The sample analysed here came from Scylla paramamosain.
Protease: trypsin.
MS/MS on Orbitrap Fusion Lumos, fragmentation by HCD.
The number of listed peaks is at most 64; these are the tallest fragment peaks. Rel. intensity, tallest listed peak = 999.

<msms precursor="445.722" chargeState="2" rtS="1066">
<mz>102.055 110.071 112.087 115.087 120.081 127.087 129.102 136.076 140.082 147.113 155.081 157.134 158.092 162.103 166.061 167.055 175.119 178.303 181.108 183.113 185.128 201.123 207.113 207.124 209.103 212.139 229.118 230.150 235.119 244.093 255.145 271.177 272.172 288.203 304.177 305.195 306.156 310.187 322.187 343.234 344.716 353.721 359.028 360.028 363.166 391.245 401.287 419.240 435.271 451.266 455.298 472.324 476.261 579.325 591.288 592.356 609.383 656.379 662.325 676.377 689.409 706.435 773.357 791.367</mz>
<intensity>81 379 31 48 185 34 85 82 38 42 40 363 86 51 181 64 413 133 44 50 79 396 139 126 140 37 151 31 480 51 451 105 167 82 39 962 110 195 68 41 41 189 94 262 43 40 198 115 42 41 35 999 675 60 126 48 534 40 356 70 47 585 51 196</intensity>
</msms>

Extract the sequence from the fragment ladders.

The neutral mass calculated from the precursor m/z 445.722 and charge 2+ is 889.429 Da.

y series, C-terminal residue first, counted from water plus a proton (19.018):
y1 175.119: +156.101 = R
y2 272.172: +97.053 = P
y3 419.240: +147.068 = F
y4 476.261: +57.021 = G
y5 591.288: +115.027 = D
y6 662.325: +71.037 = A
y7 791.367: +129.042 = E
What is left from the last y ion to MH+: 99.07 = V

The match is VEADGFPR (calculated mass 889.429 Da).

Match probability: 99%
Labelled peaks: immonium E = 102.055, immonium R-NH3 = 112.087, immonium F = 120.081, y1-NH3 = 158.092, y1 = 175.119, a2 = 201.123, b2 = 229.118, internal-ADG = 244.093, y2-NH3 = 255.145, y2 = 272.172, y3 = 419.240, y4 = 476.261, y5 = 591.288, y6 = 662.325, y7-H2O = 773.357, y7 = 791.367